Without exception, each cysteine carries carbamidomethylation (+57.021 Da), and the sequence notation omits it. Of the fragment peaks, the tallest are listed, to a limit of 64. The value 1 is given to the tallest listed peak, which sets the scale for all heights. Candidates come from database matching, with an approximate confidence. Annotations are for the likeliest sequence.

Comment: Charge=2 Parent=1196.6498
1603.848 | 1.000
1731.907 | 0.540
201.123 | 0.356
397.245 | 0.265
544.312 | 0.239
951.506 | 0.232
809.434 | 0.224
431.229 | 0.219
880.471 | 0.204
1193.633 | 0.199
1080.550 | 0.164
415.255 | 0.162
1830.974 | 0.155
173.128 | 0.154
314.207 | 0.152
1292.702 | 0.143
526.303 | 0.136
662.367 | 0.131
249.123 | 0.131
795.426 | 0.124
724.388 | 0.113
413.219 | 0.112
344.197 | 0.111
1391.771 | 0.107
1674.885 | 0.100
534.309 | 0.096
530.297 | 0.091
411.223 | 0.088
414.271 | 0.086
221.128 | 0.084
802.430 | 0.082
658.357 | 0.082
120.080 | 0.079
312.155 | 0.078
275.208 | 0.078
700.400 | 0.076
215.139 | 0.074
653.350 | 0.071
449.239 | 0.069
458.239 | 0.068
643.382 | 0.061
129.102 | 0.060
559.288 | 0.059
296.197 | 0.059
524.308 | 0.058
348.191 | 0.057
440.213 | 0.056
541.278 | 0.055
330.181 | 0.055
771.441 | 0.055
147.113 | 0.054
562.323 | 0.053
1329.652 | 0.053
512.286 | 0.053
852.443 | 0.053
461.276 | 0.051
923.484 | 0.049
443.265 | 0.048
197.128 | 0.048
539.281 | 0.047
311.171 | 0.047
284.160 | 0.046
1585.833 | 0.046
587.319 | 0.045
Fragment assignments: {"y1": 147.113, "y2": 275.208, "y4": 534.309, "y5": 662.367, "y6": 809.434, "y7": 880.471, "y8": 951.506, "y9": 1080.550, "y10": 1193.633, "y11": 1292.702, "y12": 1391.771, "y14": 1603.848, "y14++": 802.430, "y15": 1674.885, "y16": 1731.907, "y17": 1830.974, "b2": 201.123, "b3": 314.207, "b4": 415.255, "b5": 562.323, "y1-H2O": 129.102, "y14-H2O": 1585.833, "b3-H2O": 296.197, "b4-H2O": 397.245, "b5-H2O": 544.312, "b6-H2O": 643.382, "b7-H2O": 700.400, "b8-H2O": 771.441, "a2": 173.128, "int. IT-H2O": 197.128, "int. IT": 215.139, "int. TF-CO": 221.128, "int. TF": 249.123, "int. PDV": 312.155, "int. TFV-H2O": 330.181, "int. TFV": 348.191, "int. PDVV": 411.223, "int. VITF": 461.276, "int. PDVVL": 524.308, "int. PDVVLE": 653.350, "imm(F)": 120.080}
Peptide candidates:
  TVITFVGAPDVVLEAAFQCVKK (prob. 0.99)
Mods: only the fixed ones; Formula: C110H178N26O31S; Calculated monoisotopic mass: 2391.2872 Da; Mass error: -0.9 ppm; Intensity explained: 77%; Neutral mass: 2391.285 Da

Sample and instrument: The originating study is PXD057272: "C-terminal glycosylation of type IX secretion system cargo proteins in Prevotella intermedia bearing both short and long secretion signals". Organism of origin: Prevotella intermedia ATCC 25611 = DSM 20706. Recorded for this sample: strain: ATCC 25611; medium: brain-heart infusion and tryptic soy broth with hemin, vitamin K and cysteine; time: 24 h growth. Digestion: trypsin. Instrument: Orbitrap Fusion Lumos.